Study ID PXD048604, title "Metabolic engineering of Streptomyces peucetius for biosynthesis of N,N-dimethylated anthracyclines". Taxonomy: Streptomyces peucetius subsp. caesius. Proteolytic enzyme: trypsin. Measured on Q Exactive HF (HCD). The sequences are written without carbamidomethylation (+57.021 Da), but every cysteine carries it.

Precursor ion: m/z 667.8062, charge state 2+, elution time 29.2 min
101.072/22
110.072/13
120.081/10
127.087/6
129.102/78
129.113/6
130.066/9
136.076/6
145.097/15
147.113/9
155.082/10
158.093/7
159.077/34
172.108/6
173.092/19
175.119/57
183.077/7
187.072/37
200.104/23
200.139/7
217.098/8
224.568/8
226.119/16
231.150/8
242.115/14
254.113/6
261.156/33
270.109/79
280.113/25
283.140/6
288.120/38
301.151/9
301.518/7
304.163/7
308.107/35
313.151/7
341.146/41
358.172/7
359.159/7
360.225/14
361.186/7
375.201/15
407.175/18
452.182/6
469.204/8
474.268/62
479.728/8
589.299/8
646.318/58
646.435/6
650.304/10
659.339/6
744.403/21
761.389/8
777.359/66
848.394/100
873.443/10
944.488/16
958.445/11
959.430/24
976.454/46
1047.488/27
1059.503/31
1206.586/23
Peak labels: 175.119 -> y1 +R | 304.163 -> y2 +E | 375.201 -> y3 +A | 474.268 -> y4 +V | 589.299 -> y5 +D | 646.318 -> y6 +G | 777.359 -> y7 +M | 848.394 -> y8 +A | 976.454 -> y9 +Q | 1047.488 -> y10 +A | 187.072 -> b2 +DA | 288.120 -> b3 +T | 359.159 -> b4 +A | 158.093 -> y1-NH3 | 358.172 -> y3-NH3 | 958.445 -> y9-H2O | 959.430 -> y9-NH3 | 479.728 -> y9-H2O++ | 270.109 -> b3-H2O | 341.146 -> b4-H2O | 469.204 -> b5-H2O | 159.077 -> a2 | 145.097 -> internal-AT-CO | 155.082 -> internal-AT-H2O | 172.108 -> internal-AQ-CO | 173.092 -> internal-AT | 200.104 -> internal-AQ | 283.140 -> internal-TAQ-H2O | 301.151 -> internal-TAQ | 101.072 -> imm. Q | 129.113 -> imm. R
Peptide: DATAQAMGDVAER
Conf.: 99%
Precursor error: +3.5 ppm